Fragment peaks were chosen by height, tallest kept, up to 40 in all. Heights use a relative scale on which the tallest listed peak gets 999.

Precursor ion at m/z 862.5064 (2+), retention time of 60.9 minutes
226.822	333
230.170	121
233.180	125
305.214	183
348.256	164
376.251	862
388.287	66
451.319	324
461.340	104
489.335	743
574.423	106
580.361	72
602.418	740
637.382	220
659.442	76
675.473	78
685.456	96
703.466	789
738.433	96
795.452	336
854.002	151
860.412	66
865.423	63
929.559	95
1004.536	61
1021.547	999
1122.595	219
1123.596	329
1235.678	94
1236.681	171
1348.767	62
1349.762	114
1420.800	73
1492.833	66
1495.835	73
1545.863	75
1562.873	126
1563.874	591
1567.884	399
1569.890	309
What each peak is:
mz,ion
451.319,y1
580.361,y2
637.382,y3
738.433,y4
795.452,y5
1021.547,y7
1122.595,y8
1235.678,y9
1348.767,y10
376.251,b1
489.335,b2
602.418,b3
703.466,b4
929.559,b6
685.456,b4-H2O
348.256,a1
461.340,a2
574.423,a3
675.473,a4
305.214,cleaved tag
ID: (tmtpro)-ALLTPEGTGEK(tmtpro) (prob. 0.99)
Chemical formula: C64[13C]14H132N14[15N]4O24; Calculated mass: 1723.0013 Da; Bonds covered: 9 of 10; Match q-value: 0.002; From protein: Chalcone isomerase domain-containing protein (Bd1761, Q6MM80); Position in protein: 39-49; Organism: Bdellovibrio bacteriovorus; Peptide ends: one end was not made by the enzyme; Stretches of unproven order: P5-E6

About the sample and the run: Enzyme used for proteolysis: trypsin. Note that the instrument was Orbitrap Fusion Lumos.